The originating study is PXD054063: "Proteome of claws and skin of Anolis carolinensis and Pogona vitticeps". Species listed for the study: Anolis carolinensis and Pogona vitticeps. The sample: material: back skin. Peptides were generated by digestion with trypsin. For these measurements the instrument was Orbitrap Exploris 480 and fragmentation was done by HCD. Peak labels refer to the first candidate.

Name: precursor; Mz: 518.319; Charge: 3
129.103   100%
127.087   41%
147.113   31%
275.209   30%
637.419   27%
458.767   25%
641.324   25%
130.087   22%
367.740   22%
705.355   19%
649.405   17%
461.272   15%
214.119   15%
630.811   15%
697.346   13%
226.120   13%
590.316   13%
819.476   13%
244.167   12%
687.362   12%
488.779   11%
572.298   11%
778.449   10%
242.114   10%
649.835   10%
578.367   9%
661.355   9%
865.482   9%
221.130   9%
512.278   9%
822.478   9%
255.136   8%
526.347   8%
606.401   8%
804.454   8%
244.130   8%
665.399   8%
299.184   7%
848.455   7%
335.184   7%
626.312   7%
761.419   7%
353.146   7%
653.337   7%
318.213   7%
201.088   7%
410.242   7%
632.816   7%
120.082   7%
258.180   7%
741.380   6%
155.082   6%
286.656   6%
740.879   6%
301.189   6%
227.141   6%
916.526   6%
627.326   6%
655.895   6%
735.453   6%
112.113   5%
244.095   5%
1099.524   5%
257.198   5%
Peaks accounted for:
147.113: y1
244.167: y2
665.399: y6
819.476: y8
410.242: y8(2+)
916.526: y9
458.767: y9(2+)
299.184: b3
637.419: b6
367.740: b7(2+)
129.103: y1-H2O
130.087: y1-NH3
227.141: y2-NH3
Sequences that fit: {"AARPIKPPGPPINPK": "90%"}
Mods: none
Elemental formula: C72H121N21O17
Intensity explained: 35%
Bond coverage: 6 of 14
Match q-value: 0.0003
Taxon: Pogona vitticeps
Neutral mass: 1551.935 Da
Residues whose order the peaks leave open: A1-R3, P4-K6, P8-G9, P10-N13